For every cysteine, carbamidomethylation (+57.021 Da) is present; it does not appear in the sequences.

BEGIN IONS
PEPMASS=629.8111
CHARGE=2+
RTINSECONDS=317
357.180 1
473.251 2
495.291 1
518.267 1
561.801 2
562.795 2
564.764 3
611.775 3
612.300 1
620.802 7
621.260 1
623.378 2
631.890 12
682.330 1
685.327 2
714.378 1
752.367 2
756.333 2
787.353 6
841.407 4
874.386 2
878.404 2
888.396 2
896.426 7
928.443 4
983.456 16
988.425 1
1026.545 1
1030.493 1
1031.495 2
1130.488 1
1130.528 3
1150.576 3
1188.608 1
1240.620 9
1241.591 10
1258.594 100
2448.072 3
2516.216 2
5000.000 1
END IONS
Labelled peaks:
518.267  y4
752.367  y6 +AY
896.426  y8 +GS
1130.528  y10 +FS
983.456  b9
878.404  y8-H2O
620.802  p-H2O++
Shortlist:
- KFSGSAYQNTR	0.99
Modifications: none
Calculated monoisotopic mass: 1257.6102 Da
Precursor error: -2.0 ppm
Bond coverage: 5 of 10
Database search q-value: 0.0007
Order not fixed by the main ion series: F2-S3, G4-S5, A6-Y7, Q8-N9, T10-R11

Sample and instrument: Sample species: Adineta vaga. Sample conditions: material: whole animal soluble protein extract. Peptides were produced with trypsin as the protease. Measurements were performed with timsTOF Pro as the instrument.